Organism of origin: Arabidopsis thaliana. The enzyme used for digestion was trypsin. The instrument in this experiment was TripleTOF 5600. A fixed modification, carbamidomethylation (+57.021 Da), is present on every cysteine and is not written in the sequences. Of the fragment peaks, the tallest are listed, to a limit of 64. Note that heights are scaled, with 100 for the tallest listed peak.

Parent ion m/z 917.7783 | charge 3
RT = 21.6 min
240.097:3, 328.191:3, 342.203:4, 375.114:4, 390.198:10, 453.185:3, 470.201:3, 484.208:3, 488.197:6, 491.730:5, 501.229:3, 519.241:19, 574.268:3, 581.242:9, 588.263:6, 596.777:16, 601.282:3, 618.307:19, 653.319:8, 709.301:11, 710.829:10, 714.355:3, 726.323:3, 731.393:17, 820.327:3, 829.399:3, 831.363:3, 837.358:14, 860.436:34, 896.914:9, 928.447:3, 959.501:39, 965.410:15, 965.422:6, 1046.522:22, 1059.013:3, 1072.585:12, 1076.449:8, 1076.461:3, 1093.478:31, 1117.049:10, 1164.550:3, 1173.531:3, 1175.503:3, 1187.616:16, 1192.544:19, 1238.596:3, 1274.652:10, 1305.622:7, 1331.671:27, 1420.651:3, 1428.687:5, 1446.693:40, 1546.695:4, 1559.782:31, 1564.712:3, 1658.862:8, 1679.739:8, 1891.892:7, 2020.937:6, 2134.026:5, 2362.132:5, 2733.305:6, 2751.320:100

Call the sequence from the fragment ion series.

Precursor m/z = 917.7783, charge = 3+, neutral mass = 2750.313 Da.

Series: y; read from: C-terminus; start: water plus a proton (19.018):
y ion 390.198: +371.180 = an unread stretch
y ion 519.241: +129.043 = E
y ion 618.307: +99.066 = V
y ion 731.393: +113.086 = L/I
y ion 860.436: +129.043 = E
y ion 959.501: +99.065 = V
y ion 1072.585: +113.084 = L/I
y ion 1187.616: +115.031 = D
y ion 1274.652: +87.036 = S
y ion 1331.671: +57.019 = G
y ion 1446.693: +115.022 = D
y ion 1559.782: +113.089 = L/I
y ion 1658.862: +99.080 = V
From the final y ion to the full peptide (MH+): 1092.46 = an unread stretch

Reading from the N-terminal end, the b series starts at a proton (1.007):
b ion 453.185: +452.178 = an unread stretch
b ion 581.242: +128.057 = Q
b ion 709.301: +128.059 = Q
b ion 837.358: +128.057 = Q
b ion 965.422: +128.064 = Q
b ion 1093.478: +128.056 = Q
b ion 1192.544: +99.066 = V
b ion 1305.622: +113.078 = L/I
b ion 1420.651: +115.029 = D
b ion 1564.712: +144.061 = perhaps G + S (order unknown)
b ion 1679.739: +115.027 = D
b ion 1891.892: +212.153 = perhaps L/I + V (order unknown)
b ion 2020.937: +129.045 = E
b ion 2134.026: +113.089 = L/I
b ion 2362.132: +228.106 = perhaps D + L/I, or E + V, or M + P (order unknown)
Remainder from the last b ion to MH+ minus water: 371.18 = an unread stretch

Result: (452.178 Da)QQQQQVLDGSDLVELVE(371.180 Da), incomplete where a mass is shown. L is written for L/I.

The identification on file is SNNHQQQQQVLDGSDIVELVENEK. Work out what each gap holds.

The gap of 452.178 is SNNH, calculated 452.177.
The gap of 371.180 is NEK, calculated 371.180.
Total: 2750.311 Da calculated, 2750.313 Da from the precursor.

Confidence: almost certain, 99%
Annotation:
m/z 390.198: y3
m/z 519.241: y4
m/z 618.307: y5
m/z 731.393: y6
m/z 860.436: y7
m/z 959.501: y8
m/z 1072.585: y9
m/z 1187.616: y10
m/z 1274.652: y11
m/z 1331.671: y12
m/z 1446.693: y13
m/z 1559.782: y14
m/z 1658.862: y15
m/z 453.185: b4
m/z 581.242: b5
m/z 709.301: b6
m/z 837.358: b7
m/z 965.422: b8
m/z 1093.478: b9
m/z 1192.544: b10
m/z 596.777: b10^2
m/z 1305.622: b11
m/z 653.319: b11^2
m/z 1420.651: b12
m/z 710.829: b12^2
m/z 1564.712: b14
m/z 1679.739: b15
m/z 896.914: b16^2
m/z 1891.892: b17
m/z 2020.937: b18
m/z 2134.026: b19
m/z 1117.049: b20^2
m/z 2362.132: b21
m/z 1238.596: b22^2
m/z 501.229: y4-18
m/z 601.282: y5-17
m/z 1428.687: y13-18
m/z 820.327: b7-17
m/z 1076.449: b9-17
m/z 588.263: b10-17^2
m/z 1546.695: b14-18
m/z 831.363: b15-18^2
m/z 1164.550: a10
m/z 2751.320: p
m/z 342.203: internal-IVE
m/z 375.114: internal-DGSD